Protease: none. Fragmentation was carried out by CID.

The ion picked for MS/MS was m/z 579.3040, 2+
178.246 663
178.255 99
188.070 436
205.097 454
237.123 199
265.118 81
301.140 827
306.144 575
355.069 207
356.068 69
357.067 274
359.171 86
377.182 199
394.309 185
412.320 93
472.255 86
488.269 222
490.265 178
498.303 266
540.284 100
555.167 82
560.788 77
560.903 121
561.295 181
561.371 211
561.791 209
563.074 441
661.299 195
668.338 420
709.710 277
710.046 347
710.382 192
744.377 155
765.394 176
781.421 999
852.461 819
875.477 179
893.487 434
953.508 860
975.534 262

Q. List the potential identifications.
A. YTKFQIATW
Confidence: secure, 99%

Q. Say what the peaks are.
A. y1 at 205.097 | a2 at 237.123 | b2 at 265.118 | y2 at 306.144 | y3-18 at 359.171 | y3 at 377.182 | y4-18 at 472.255 | y4 at 490.265 | b4 at 540.284 | b5 at 668.338 | y6 at 765.394 | b6 at 781.421 | b7 at 852.461 | y7-18 at 875.477 | y7 at 893.487 | b8 at 953.508

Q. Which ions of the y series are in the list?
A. y1, y2, y3, y4, y6 and y7.

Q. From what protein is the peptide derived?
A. Methylsterol monooxygenase 1 (MSMO1, Q15800), residues 44 to 52.

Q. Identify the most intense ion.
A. The ion at m/z 781.421 is b6, corresponding to the first 6 residues (YTKFQI), charge 1+.

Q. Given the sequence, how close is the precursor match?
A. The calculated value is m/z 579.3031, and the resulting error is +1.5 ppm.